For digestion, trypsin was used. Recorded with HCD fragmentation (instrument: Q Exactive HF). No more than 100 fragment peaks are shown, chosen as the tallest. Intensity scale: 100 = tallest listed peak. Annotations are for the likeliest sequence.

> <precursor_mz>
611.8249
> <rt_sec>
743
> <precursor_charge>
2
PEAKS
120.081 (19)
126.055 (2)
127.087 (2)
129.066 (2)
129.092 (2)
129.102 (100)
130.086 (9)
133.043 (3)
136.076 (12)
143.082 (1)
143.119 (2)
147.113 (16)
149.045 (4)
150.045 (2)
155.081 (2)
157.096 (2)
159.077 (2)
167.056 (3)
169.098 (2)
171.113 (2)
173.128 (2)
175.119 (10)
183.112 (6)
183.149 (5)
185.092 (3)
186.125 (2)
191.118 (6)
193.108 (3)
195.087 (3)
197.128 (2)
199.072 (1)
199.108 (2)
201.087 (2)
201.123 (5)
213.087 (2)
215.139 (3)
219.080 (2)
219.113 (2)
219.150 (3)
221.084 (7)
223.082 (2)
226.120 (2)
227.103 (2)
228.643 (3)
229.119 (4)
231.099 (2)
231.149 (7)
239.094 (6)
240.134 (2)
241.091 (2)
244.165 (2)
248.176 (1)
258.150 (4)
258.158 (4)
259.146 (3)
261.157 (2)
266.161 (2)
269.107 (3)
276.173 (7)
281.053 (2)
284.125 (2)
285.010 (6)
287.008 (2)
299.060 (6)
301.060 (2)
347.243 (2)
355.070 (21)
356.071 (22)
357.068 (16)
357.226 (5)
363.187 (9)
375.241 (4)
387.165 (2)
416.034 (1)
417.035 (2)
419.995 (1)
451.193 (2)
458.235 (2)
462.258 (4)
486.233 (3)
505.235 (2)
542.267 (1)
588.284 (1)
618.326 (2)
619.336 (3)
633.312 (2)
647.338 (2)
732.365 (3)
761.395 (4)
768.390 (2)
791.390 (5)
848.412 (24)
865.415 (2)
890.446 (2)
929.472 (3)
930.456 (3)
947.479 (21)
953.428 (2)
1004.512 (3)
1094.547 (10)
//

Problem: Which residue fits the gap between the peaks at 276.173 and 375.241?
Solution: They sit 99.068 apart, and that matches valine (V) (residue mass 99.068).

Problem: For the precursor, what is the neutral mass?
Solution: Taking the proton mass 1.00728 off the m/z and then multiplying by 2 gives 1221.635 Da.

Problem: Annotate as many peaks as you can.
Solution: y(1) +K (147.113); y(3) +SE (363.187); y(4) +V (462.258); y(6) +GQ (647.338); y(8) +GS (791.390); y(9) +G (848.412); y(11) +FV (1094.547); b(2) +KF (276.173); b(3) +V (375.241); b(8) (761.395); y(1)-H2O (129.102); y(1)-NH3 (130.086); y(2)-H2O (258.150); b(2)-H2O (258.158); b(2)-NH3 (259.146); b(3)-H2O (357.226); b(10)-H2O (929.472); b(10)-NH3 (930.456); a(2) (248.176); a(3) (347.243); imm F (120.081)

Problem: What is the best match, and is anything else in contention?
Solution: KFVGGSGQVSEK, probability 99%

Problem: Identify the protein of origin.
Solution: Amine oxidase (MAOA, A0A8V0YBI7), residues 220 to 231; number of other genes with the same peptide: 1.

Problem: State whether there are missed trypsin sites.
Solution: Missed cleavages: 1; C-terminal to K1.

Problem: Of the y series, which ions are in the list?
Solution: y1, y3, y4, y6, y8, y9 and y11.